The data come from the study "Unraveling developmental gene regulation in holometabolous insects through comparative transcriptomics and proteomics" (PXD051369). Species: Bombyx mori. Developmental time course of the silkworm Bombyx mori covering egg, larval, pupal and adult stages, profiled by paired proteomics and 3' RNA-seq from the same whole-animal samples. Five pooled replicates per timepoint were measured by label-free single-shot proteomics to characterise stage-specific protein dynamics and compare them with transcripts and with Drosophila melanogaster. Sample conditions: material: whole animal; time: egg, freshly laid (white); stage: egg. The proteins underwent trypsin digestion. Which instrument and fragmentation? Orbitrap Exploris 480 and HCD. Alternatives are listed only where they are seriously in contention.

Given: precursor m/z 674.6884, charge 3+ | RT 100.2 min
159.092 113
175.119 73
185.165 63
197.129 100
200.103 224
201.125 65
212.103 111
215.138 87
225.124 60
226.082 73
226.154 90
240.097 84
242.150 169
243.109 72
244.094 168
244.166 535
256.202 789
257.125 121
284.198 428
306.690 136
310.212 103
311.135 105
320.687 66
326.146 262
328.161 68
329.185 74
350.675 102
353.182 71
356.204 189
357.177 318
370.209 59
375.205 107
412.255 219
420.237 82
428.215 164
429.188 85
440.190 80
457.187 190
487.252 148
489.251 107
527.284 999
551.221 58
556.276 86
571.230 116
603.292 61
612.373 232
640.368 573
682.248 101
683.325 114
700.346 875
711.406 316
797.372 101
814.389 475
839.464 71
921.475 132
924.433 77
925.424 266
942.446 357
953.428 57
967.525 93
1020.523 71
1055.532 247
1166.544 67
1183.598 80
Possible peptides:
- [+57.0215]-ILQDIAQQLQNPNNMPK (75%)
Precursor neutral mass: 2021.043 Da
Explained peaks: {"200.103": "int AQ", "212.103": "int NP", "226.154": "y2-H2O", "242.150": "int LQ", "243.109": "int QN", "244.094": "int QD", "244.166": "y2", "256.202": "a2", "257.125": "int QQ", "284.198": "b2", "326.146": "int NPN", "328.161": "int AQQ", "350.675": "y6²⁺", "357.177": "int LQD", "370.209": "int QQL", "375.205": "y3", "412.255": "b3", "428.215": "int QDIA", "440.190": "int NPNN", "457.187": "int PNNM", "489.251": "y4", "527.284": "b4", "603.292": "y5", "612.373": "a5", "640.368": "b5", "683.325": "y6-NH3", "700.346": "y6", "711.406": "b6", "814.389": "y7", "839.464": "b7", "925.424": "y8-NH3", "942.446": "y8", "967.525": "b8", "1055.532": "y9", "1183.598": "y10"}